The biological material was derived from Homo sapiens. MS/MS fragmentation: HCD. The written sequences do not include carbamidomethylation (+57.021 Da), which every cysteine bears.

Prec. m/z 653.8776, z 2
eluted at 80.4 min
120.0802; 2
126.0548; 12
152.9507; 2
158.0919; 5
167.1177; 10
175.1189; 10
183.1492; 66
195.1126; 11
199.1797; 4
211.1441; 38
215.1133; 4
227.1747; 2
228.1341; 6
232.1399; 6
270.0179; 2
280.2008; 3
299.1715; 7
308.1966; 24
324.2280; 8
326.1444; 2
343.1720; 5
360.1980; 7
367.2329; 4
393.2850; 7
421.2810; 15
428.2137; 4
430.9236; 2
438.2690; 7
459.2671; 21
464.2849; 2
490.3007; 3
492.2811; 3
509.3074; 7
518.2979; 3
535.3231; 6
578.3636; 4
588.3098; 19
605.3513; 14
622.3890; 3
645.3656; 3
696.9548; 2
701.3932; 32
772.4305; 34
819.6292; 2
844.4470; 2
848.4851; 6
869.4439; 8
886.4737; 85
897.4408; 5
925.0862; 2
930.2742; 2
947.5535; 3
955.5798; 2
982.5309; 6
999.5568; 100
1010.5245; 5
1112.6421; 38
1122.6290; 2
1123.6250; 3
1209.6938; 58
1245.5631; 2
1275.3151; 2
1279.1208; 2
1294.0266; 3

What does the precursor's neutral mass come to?
The expression (m/z − 1.00728) × 2 evaluates to 1305.741 Da.

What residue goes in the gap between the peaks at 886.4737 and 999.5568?
Gap 113.0831: leucine or isoleucine (L/I), residue mass 113.0841.

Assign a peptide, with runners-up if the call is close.
PPILNALEVQGR
Confidence: confident, 99%

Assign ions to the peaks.
y1-NH3	158.09
a2	167.12
y1	175.12
internal PI-CO	183.15
b2	195.11
internal IL-CO	199.18
internal PI	211.14
y2-NH3	215.11
internal IL	227.17
internal LN	228.13
y2	232.14
a3	280.20
internal LNA	299.17
b3	308.20
internal PIL	324.23
y3-NH3	343.17
y3	360.20
a4	393.29
b4	421.28
internal NALE	428.21
internal PILN	438.27
y4	459.27
internal PILNA	509.31
b5-NH3	518.30
b5	535.32
y5	588.31
y11++	605.35
internal PILNAL	622.39
p-NH3++	645.37
y6	701.39
y7	772.43
b8	848.49
y8-NH3	869.44
y8	886.47
b9	947.55
y9-NH3	982.53
y9	999.56
y10	1112.64
y11	1209.69

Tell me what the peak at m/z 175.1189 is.
It is y1 at m/z 175.1189: the last residue (R), charge 1+.